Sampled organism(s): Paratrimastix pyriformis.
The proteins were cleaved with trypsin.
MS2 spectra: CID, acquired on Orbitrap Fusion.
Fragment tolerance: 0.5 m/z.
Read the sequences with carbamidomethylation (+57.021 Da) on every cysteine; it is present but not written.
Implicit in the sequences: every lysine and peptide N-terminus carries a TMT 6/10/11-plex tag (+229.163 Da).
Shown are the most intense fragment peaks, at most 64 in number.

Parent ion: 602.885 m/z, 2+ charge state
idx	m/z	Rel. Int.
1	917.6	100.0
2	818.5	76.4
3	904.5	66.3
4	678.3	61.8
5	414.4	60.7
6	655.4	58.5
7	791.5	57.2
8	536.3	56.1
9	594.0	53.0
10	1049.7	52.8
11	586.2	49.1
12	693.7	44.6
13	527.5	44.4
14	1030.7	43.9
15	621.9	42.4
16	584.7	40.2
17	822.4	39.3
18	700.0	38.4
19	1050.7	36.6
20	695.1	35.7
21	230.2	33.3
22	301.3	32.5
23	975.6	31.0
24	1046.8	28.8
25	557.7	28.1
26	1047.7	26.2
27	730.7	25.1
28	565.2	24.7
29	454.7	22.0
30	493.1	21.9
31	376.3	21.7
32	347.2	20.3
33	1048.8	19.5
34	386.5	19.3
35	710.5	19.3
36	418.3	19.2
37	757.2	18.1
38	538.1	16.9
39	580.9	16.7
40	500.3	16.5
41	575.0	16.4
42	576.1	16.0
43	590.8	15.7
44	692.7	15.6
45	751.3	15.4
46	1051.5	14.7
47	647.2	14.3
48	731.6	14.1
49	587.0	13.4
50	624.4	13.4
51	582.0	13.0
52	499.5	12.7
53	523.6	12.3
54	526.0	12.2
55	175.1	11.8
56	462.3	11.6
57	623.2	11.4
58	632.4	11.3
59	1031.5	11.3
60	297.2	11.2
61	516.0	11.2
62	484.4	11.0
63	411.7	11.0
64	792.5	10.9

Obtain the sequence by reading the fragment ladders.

From precursor m/z 602.885 and charge 2+, the neutral mass comes to 1203.755 Da.

The y-ion series, read from the C-terminus, with a start of 19.018 (water plus a proton):
y1 175.1: +156.1 = R
y? 678.3: +503.2 = a stretch of undetermined residues
y? 791.5: +113.2 = L/I
y? 904.5: +113.0 = L/I
Beyond the last y ion, up to the whole peptide (MH+): 300.3 = A with the terminal +229.16

b series, read from the N-terminus, starting from a proton (1.007):
b1 301.3: +300.3 = A with the terminal +229.16
b2 414.4: +113.1 = L/I
b3 527.5: +113.1 = L/I
b? 655.4: +127.9 = a gap (could be Q, or A + G, in either order)
b? 818.5: +163.1 = Y
b? 917.6: +99.1 = V
b? 1030.7: +113.1 = L/I
From the final b ion to the whole peptide (MH+ minus water): 156.1 = R

That gives ALL[gap 127.9]YVLR; these steps do not settle the rest. Read L as L or I.

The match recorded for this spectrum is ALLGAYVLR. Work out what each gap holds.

GA weighs 128.059, for the gap of 127.9.
Its calculated mass is 1203.754 Da, and the precursor gives 1203.755.

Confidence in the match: 99%
Identified fragments: 175.1 (y1); 301.3 (b1); 386.5 (a2); 414.4 (b2); 499.5 (a3); 527.5 (b3); 594.0 (precursor-H2O 2+); 655.4 (b5); 678.3 (y6); 791.5 (y7); 792.5 (y7 isotope); 818.5 (b6); 904.5 (y8); 917.6 (b7); 1030.7 (b8); 1031.5 (b8 isotope)